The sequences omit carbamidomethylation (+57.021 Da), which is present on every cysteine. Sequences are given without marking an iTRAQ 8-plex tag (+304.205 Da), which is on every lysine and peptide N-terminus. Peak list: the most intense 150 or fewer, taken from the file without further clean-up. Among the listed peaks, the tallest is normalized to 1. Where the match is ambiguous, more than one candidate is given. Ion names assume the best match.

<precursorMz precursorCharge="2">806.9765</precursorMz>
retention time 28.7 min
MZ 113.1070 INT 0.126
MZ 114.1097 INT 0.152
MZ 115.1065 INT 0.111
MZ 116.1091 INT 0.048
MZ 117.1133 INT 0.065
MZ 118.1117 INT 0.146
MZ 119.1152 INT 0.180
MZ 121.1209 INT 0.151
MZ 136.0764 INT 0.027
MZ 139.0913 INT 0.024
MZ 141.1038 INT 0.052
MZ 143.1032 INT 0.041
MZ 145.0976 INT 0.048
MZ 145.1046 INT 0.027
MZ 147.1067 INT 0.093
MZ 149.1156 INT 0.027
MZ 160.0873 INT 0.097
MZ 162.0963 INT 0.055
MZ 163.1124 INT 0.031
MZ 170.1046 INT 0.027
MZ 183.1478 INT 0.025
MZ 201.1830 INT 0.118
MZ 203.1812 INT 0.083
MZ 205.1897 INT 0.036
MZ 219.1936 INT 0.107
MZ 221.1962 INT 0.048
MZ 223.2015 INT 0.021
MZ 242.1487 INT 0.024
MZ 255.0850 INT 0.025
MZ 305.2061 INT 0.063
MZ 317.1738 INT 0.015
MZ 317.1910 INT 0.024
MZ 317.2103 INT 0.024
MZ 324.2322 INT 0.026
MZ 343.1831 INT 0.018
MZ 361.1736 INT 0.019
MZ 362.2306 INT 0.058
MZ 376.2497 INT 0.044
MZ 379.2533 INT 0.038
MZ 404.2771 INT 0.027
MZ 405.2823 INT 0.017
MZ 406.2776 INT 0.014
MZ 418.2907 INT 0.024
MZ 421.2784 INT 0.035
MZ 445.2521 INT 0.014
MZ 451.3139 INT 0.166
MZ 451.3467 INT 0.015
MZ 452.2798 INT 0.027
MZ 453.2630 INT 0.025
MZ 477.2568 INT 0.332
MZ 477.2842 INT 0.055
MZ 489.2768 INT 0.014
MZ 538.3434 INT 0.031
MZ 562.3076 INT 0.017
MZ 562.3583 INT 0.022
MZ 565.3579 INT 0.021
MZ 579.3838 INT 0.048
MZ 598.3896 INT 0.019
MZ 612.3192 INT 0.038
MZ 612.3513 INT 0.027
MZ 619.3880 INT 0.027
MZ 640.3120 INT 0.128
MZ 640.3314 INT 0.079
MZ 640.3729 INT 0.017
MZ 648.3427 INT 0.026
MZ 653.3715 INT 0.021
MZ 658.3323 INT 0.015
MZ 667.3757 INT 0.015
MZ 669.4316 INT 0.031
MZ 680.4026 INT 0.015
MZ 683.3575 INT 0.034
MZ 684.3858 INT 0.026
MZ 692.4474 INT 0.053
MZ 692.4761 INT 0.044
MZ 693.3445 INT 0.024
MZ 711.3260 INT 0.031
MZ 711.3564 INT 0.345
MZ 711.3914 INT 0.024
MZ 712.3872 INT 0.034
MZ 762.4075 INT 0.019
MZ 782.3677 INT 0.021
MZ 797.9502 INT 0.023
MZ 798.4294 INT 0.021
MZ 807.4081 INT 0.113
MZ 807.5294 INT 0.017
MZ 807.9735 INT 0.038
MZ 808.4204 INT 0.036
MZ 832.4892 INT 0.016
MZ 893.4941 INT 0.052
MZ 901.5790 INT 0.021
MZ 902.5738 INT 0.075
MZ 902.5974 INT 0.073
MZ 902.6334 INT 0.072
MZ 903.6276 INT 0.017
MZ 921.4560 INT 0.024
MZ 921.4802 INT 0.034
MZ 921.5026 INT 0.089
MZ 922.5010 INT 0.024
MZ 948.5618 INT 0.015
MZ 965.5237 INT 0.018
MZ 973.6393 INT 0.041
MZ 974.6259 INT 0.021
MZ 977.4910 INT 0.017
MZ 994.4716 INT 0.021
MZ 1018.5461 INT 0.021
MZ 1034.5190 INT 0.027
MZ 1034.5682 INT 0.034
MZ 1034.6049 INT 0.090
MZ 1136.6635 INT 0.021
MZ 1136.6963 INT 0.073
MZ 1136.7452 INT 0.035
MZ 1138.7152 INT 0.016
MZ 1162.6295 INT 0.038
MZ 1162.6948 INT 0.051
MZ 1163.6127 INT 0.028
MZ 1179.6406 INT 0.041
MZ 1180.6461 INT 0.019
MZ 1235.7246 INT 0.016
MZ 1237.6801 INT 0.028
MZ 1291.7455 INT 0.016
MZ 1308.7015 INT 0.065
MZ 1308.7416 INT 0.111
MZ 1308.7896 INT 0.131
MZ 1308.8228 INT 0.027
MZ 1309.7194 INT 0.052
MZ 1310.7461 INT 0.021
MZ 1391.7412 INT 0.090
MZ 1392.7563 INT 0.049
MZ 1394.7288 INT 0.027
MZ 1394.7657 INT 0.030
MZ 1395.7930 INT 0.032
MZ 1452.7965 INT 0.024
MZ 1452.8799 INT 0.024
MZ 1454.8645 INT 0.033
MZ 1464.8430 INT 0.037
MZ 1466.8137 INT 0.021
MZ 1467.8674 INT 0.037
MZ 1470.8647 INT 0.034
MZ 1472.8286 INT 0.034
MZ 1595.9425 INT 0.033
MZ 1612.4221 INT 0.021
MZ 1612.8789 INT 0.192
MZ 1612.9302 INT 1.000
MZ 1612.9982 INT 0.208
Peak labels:
451.3139 y1
579.3838 y2
692.4474 y3
902.5974 y5
973.6393 y6
1136.6963 y7
362.2306 b1
477.2568 b2
640.3314 b3
711.3564 b4
921.5026 b6
1034.5682 b7
1162.6295 b8
562.3583 y2-NH3
693.3445 b4-H2O
612.3192 a3
683.3575 a4
893.4941 a6
1612.9302 precursor
136.0764 Imm-Y
113.1070 reporter
114.1097 reporter
115.1065 reporter
116.1091 reporter
117.1133 reporter
118.1117 reporter
119.1152 reporter
121.1209 reporter
922.5010 b6 iso1
Proposed sequence: GDYAPILQK
How sure: possible
Other possibilities: GDYAPIIQK, possible

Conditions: Sample organism: Mus musculus. Recorded for this sample: material: cultured fibroblast cells; time: 24 h treatment; medium: DMEM with 10% fetal bovine serum; mixed in run: normal NIH-3T3 and Ras-transformed NIH-3T3 cells treated with vehicle (DMSO), geldanamycin, PU-H71 or pochoxime A. Enzyme used for proteolysis: trypsin. The mass spectrometer used for acquisition was TripleTOF 5600.